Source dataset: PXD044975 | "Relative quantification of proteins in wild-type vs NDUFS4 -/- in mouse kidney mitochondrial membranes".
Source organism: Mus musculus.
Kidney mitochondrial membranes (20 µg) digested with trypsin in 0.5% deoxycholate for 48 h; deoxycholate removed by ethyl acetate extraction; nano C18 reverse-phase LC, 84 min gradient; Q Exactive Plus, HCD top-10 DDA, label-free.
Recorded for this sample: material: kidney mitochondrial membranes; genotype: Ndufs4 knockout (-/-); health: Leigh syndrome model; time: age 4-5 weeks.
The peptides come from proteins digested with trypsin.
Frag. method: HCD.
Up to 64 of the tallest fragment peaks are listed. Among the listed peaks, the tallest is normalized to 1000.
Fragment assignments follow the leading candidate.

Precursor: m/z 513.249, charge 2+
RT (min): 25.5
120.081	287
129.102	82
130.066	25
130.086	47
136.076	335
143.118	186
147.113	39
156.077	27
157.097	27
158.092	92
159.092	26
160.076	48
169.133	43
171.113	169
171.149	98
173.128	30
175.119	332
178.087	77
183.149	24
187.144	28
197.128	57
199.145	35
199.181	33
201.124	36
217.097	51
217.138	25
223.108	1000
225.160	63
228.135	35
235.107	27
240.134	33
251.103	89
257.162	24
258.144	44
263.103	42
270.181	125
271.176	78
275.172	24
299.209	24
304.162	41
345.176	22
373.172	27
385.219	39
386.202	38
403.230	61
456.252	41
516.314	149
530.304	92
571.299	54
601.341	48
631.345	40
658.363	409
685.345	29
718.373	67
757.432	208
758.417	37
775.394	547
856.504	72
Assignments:
175.119,y1 +R
304.162,y2 +E
403.230,y3 +V
516.314,y4 +L
631.345,y5 +D
718.373,y6 +S
775.394,y7 +G
251.103,b2 +SY
158.092,y1-NH3
385.219,y3-H2O
386.202,y3-NH3
223.108,a2
373.172,internal GSDL
136.076,Imm-Y
First choice: SYGSDLVER
Confidence: near certain
Close rivals: nothing close
PTMs: none; Molecular formula: C43H68N12O17; Calculated mass: 1024.4825 Da; Share of listed intensity explained: 49%; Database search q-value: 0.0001; Specificity: one end was not made by the enzyme; Order not fixed by the main ion series: S1-Y2